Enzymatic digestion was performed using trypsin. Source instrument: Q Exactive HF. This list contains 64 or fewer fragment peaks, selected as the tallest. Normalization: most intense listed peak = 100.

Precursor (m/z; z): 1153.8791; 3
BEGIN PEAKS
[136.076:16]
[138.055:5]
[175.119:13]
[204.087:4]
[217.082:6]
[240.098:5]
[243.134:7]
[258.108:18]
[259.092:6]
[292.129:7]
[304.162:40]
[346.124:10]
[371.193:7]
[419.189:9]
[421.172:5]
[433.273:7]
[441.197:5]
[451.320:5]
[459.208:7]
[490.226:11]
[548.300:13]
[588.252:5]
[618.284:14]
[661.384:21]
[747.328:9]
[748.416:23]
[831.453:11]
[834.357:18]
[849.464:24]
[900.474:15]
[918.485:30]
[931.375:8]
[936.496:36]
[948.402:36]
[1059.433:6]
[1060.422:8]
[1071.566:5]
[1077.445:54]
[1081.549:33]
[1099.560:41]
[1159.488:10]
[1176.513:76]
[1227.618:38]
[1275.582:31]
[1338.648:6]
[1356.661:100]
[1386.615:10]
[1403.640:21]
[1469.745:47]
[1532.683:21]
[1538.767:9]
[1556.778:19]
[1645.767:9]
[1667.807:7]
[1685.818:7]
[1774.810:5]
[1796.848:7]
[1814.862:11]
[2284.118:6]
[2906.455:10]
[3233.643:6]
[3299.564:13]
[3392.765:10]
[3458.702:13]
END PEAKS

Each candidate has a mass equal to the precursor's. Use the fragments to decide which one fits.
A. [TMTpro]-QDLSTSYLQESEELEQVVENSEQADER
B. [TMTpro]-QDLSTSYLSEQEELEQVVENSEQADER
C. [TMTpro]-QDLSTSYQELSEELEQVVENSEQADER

C - [TMTpro]-QDLSTSYQELSEELEQVVENSEQADER. Matched b and y ions: 27 for A, 26 for B and 29 for C.

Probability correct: 0.99
Fragment ions: b9 (1356.661), y10 (1176.513), y9 (1077.445), b10 (1469.745), b7 (1099.560), y2 (304.162), b8 (1227.618), y8 (948.402), b6 (936.496), b7-18 (1081.549), y11 (1275.582), b6-18 (918.485), b5 (849.464), b4 (748.416), y12 (1403.640), b3 (661.384), y13 (1532.683), b11 (1556.778), y7 (834.357), int QE (258.108), imm. Y (136.076), y5 (618.284), y1 (175.119), b2 (548.300), b13 (1814.862), b5-18 (831.453), y4 (490.226), int SEE (346.124), y12-17 (1386.615), y10-17 (1159.488), y6 (747.328), y14 (1645.767), b11-18 (1538.767), y3 (419.189), y9-17 (1060.422), y8-17 (931.375), b12 (1685.818), b13-18 (1796.848), b1 (433.273), int QEL (371.193), b12-18 (1667.807), int YQ (292.129), int EL (243.134), int ELSE (459.208), b17 (2284.118), int SE (217.082), b9-18 (1338.648), int EE (259.092), y9-18 (1059.433), y15 (1774.810), int QE-18 (240.098), int YQE (421.172), a7 (1071.566)